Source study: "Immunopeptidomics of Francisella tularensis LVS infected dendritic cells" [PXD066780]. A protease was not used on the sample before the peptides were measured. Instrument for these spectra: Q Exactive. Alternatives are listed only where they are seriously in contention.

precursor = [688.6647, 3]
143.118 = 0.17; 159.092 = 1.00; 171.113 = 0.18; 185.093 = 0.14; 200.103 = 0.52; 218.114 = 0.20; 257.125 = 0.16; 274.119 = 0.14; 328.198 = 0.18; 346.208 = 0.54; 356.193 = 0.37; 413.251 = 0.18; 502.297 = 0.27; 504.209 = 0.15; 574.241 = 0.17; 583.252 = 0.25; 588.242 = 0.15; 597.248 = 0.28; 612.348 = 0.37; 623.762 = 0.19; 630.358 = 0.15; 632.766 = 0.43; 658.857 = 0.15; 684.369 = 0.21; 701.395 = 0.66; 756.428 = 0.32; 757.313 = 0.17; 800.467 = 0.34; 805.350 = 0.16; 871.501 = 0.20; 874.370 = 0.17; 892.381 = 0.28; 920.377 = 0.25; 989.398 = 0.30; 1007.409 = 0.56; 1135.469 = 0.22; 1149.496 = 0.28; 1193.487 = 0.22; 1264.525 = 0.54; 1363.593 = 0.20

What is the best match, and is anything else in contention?
DPDSRGEYSWAVAQGVKQA [0.99]

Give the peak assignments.
218.114 y2
346.208 y3
502.297 y5
630.358 y6
701.395 y7
800.467 y8
871.501 y9
757.313 b7
920.377 b8
1007.409 b9
504.209 b9^2
1193.487 b10
597.248 b10^2
1264.525 b11
632.766 b11^2
1363.593 b12
200.103 y2-H2O
328.198 y3-H2O
684.369 y7-NH3
989.398 b9-H2O
588.242 b10-H2O^2
623.762 b11-H2O^2
185.093 a2
892.381 a8
143.118 internal-AV-CO
171.113 internal-AV
257.125 internal-AQG
274.119 internal-SW
356.193 internal-VAQG
413.251 internal-QGVK
159.092 Imm-W